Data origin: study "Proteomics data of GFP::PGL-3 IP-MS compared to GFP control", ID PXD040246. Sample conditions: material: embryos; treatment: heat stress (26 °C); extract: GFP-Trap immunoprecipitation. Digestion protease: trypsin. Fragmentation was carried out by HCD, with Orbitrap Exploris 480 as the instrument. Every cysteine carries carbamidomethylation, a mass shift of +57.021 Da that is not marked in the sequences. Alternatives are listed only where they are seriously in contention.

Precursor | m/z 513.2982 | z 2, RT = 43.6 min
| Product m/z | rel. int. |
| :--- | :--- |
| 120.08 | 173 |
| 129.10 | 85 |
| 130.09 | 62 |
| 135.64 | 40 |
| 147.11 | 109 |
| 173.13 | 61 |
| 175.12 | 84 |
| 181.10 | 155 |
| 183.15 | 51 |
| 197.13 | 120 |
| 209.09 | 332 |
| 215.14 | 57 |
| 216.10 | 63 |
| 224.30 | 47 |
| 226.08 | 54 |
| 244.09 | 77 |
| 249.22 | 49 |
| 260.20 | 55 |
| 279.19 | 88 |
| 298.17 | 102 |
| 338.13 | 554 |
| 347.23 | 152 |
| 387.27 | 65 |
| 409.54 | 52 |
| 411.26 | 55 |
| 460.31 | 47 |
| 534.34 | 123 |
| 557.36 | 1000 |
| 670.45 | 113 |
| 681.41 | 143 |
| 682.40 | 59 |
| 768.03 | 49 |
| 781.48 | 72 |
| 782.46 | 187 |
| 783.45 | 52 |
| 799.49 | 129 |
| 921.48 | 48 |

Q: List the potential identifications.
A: EPELPLSLK
Est. probability: 0.99

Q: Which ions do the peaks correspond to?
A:
147.11,y(1)
260.20,y(2)
347.23,y(3)
460.31,y(4)
557.36,y(5)
279.19,y(5) 2+
670.45,y(6)
799.49,y(7)
129.10,y(1)-H2O
130.09,y(1)-NH3
781.48,y(7)-H2O
782.46,y(7)-NH3
209.09,b(2)-H2O
338.13,b(3)-H2O
298.17,PLS internal
411.26,LPLS internal

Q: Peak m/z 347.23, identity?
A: At m/z 347.23 the ion is y(3), which denotes the last 3 residues (SLK), charge 1+.

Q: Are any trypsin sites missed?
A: No missed sites.

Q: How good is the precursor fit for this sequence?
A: Using the theoretical m/z of 513.2975, one obtains an error of +1.3 ppm.